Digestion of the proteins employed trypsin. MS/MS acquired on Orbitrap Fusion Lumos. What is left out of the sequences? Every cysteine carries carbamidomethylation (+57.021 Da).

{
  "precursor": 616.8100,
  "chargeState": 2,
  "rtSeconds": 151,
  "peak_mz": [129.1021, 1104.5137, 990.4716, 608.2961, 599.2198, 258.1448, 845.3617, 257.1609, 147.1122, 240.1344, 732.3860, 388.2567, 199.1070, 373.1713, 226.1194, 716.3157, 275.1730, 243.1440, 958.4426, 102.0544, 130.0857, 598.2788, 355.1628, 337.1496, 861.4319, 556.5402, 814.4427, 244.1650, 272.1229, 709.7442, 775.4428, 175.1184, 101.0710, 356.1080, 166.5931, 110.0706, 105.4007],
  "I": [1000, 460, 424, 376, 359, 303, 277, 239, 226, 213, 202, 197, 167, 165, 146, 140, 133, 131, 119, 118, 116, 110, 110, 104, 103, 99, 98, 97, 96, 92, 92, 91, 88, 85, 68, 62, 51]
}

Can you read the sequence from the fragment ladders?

Neutral precursor mass: 1231.605 Da, from m/z 616.8100 at charge 2+.

y ladder as read from the C-terminus, with water plus a proton (19.018) as the base:
y1 147.1122: +128.0944 = K
y2 275.1730: +128.0608 = Q
y3 388.2567: +113.0837 = L/I
y? 732.3860: +344.1293 = unidentified residues
y? 861.4319: +129.0459 = E
y? 990.4716: +129.0397 = E
y? 1104.5137: +114.0421 = N
Last y -> MH+ (whole peptide): 128.10 = K

b series from the N-terminal end, starting value H+ (1.007):
b2 243.1440: +242.1367 = a gap (could be E + L/I, or K + N, in either order)
b? 716.3157: +473.1717 = unidentified residues
b? 845.3617: +129.0460 = E
b? 958.4426: +113.0809 = L/I
The gap from the last b ion to the whole peptide (MH+, less water) is 256.16, which corresponds to a gap (could be K + Q, in either order)

Joining the ladders at b 716.3157 and y 732.3860: 215.08 = a gap (could be N + T, or Q + S, in either order)

From these steps alone: KNEE[gap 215.08]ELQK. L stands for leucine or isoleucine, which have the same mass.

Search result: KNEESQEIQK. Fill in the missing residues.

The gap of 215.08 is SQ, calculated 215.091.
Its calculated mass is 1231.604 Da, and the precursor gives 1231.605.

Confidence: 0.99
Peak assignments: y1+ (147.1122) | y2+ (275.1730) | y3+ (388.2567) | y6+ (732.3860) | y7+ (861.4319) | y8+ (990.4716) | y9+ (1104.5137) | b2+ (243.1440) | b6+ (716.3157) | b7+ (845.3617) | b8+ (958.4426) | y1-H2O+ (129.1021) | y1-NH3+ (130.0857) | y2-H2O+ (257.1609) | y2-NH3+ (258.1448) | b2-NH3+ (226.1194) | b3-NH3+ (355.1628) | p-NH3++ (608.2961) | Q immonium (101.0710) | E immonium (102.0544)